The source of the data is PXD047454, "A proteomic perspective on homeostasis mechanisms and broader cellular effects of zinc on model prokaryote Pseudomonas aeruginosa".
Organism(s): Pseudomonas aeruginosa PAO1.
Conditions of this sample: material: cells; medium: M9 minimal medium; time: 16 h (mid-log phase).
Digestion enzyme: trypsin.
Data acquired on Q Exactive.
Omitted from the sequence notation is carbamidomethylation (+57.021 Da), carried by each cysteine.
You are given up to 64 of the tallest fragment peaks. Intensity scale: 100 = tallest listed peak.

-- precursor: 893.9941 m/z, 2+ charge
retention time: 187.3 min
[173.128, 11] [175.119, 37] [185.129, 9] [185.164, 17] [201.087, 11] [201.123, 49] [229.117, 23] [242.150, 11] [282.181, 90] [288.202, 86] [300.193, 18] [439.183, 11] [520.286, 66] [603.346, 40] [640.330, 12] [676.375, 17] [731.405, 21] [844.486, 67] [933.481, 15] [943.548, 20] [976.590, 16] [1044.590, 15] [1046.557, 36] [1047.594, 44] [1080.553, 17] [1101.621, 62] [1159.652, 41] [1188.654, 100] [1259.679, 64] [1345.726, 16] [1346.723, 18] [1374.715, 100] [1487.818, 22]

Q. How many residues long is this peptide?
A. Residues: 17.

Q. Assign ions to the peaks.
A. 175.119 = y1 +R, 288.202 = y2 +L, 603.346 = y5 +SLD, 731.405 = y6 +Q, 844.486 = y7 +L, 943.548 = y8 +V, 1044.590 = y9 +T, 1101.621 = y10 +G, 1188.654 = y11 +S, 1259.679 = y12 +A, 1374.715 = y13 +D, 1487.818 = y14 +I, 201.123 = b2 +LS, 300.193 = b3 +V, 282.181 = b3-H2O, 173.128 = a2, 229.117 = int. ID, 242.150 = int. LQ

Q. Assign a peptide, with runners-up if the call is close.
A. LSVIDASGTVLQSLDLR (0.90)

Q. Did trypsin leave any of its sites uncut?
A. None were missed.

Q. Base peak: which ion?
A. At m/z 1374.715: y13, corresponding to the last 13 residues (DASGTVLQSLDLR), charge 1+.